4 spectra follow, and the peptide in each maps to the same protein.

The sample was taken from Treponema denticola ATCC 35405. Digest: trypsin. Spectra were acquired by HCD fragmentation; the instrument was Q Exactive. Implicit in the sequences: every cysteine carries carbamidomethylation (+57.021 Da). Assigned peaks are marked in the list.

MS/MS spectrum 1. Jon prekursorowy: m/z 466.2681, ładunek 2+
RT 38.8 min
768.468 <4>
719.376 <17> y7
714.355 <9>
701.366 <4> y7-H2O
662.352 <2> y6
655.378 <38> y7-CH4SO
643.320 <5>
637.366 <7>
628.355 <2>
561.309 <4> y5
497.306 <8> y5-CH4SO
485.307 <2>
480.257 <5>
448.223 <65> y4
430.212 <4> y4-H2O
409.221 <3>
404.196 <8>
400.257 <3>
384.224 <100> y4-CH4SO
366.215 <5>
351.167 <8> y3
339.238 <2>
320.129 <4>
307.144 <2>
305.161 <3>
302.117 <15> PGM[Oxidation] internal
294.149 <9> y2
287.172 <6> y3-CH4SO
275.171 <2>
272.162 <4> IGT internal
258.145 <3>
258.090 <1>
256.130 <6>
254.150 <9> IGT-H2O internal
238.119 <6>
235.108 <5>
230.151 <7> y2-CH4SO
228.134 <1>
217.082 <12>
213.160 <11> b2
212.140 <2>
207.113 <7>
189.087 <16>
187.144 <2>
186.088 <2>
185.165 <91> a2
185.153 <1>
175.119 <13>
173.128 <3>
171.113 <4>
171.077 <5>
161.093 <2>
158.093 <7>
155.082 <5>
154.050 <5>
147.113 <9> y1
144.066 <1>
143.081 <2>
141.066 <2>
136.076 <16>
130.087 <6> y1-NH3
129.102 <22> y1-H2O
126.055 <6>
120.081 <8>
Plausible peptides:
1. VIGTLPGM[Oxidation]K, almost certain

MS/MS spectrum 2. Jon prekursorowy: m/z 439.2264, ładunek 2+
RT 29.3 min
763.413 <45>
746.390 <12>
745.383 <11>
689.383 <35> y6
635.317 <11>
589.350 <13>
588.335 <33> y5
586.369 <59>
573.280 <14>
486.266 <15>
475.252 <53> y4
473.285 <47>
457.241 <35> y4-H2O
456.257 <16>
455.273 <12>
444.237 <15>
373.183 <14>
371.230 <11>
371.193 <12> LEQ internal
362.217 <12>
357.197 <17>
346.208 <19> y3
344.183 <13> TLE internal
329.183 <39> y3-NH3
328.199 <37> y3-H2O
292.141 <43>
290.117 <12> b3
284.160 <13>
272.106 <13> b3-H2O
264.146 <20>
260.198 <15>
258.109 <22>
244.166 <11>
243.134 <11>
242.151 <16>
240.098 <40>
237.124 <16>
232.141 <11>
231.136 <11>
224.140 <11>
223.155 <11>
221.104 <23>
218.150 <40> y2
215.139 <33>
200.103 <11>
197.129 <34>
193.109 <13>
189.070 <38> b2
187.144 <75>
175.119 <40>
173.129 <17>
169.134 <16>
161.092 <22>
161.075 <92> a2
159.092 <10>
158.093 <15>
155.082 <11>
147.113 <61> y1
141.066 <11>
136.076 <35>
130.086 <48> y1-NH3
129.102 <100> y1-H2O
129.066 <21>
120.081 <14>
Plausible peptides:
1. GMTLEQAK, almost certain

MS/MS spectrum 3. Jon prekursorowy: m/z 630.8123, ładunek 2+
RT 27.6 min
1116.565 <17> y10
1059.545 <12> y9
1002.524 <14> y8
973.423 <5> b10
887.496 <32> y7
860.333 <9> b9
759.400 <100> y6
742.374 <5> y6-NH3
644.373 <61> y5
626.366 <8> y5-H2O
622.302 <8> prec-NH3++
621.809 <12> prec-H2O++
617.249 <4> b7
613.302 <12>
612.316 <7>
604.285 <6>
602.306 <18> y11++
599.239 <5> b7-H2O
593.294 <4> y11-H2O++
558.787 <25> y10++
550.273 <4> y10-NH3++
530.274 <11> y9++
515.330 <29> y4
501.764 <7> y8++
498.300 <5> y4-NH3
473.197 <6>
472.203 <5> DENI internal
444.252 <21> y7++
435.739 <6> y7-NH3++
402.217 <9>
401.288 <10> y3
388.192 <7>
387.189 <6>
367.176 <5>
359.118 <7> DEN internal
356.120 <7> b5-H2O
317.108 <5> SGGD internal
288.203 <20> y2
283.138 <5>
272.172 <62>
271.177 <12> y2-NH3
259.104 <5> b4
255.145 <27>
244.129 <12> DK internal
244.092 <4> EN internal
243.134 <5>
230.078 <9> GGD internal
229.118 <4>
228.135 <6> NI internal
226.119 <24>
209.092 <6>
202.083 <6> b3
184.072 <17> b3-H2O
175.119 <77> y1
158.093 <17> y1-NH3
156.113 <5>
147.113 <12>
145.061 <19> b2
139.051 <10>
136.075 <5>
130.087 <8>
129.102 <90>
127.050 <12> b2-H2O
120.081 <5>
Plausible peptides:
1. GSGGDKDENILR, almost certain

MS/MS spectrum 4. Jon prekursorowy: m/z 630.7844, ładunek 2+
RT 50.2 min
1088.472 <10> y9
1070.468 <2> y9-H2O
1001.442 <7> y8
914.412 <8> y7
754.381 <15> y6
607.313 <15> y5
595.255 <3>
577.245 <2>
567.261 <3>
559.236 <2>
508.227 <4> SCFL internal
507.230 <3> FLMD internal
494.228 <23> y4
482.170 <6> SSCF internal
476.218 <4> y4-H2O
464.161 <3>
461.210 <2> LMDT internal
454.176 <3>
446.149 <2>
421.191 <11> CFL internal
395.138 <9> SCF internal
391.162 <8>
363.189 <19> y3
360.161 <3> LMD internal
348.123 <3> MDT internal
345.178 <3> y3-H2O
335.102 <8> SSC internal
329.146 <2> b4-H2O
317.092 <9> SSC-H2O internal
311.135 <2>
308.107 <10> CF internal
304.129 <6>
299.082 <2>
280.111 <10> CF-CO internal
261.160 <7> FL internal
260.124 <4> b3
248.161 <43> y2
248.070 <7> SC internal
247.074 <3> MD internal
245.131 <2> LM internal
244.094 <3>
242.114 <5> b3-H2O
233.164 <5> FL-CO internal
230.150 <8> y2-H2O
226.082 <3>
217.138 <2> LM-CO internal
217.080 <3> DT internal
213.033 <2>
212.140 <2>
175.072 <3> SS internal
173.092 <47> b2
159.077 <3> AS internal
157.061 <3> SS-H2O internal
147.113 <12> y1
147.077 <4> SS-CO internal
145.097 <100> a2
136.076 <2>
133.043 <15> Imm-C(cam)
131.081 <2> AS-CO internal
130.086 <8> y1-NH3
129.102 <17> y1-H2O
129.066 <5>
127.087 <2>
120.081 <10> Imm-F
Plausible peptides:
1. TASSCFLMDTK, almost certain

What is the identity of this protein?
Phosphate acetyltransferase (pta, Q73RP3).

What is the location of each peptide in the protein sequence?
GMTLEQAK (93-100), VIGTLPGMK (140-148), TASSCFLMDTK (149-159), GSGGDKDENILR (215-226).

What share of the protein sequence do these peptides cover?
They cover 40 of 335 residues (12%).